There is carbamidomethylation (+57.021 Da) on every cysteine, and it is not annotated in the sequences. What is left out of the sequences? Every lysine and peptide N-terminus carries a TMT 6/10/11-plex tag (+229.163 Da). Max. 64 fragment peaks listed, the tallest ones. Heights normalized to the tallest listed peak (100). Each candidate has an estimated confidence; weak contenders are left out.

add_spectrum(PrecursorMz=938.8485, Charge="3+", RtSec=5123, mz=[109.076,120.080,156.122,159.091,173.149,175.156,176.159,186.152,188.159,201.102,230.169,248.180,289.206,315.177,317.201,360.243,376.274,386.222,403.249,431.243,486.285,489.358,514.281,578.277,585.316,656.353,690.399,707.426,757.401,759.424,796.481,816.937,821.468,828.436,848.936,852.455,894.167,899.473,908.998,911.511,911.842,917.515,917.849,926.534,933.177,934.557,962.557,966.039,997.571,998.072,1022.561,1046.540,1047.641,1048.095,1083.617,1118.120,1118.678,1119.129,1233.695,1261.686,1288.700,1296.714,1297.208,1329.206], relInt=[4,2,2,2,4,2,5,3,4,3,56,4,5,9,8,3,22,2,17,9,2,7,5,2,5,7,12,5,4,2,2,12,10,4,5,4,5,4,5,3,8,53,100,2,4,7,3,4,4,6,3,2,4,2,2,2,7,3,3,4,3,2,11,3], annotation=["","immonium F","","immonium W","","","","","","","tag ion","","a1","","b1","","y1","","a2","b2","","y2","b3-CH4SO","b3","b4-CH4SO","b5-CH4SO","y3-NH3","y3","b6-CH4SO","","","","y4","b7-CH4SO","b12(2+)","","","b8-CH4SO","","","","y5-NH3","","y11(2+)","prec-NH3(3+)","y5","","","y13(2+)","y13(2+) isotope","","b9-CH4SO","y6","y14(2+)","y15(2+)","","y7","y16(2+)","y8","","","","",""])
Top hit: SNM[Oxidation]AATAAFNKDALLNW[Dioxidation]LK - strong
Modified residues: oxidation on M3 and dioxidation on W17; Theoretical neutral mass: 2813.5354 Da; Precursor mass error: -4.2 ppm; Intensity explained: 57%; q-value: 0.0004; Stretches of unproven order: F9-K11

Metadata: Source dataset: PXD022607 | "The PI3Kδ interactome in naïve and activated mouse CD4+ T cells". Sample species: Mus musculus. Sample details: material: CD4+ T cell blasts; extract: streptavidin affinity purification; mixed: p110δ-AviTag vs control pull-down, unstimulated vs TCR-stimulated. The digestion used trypsin. Instrument: Q Exactive Plus, HCD.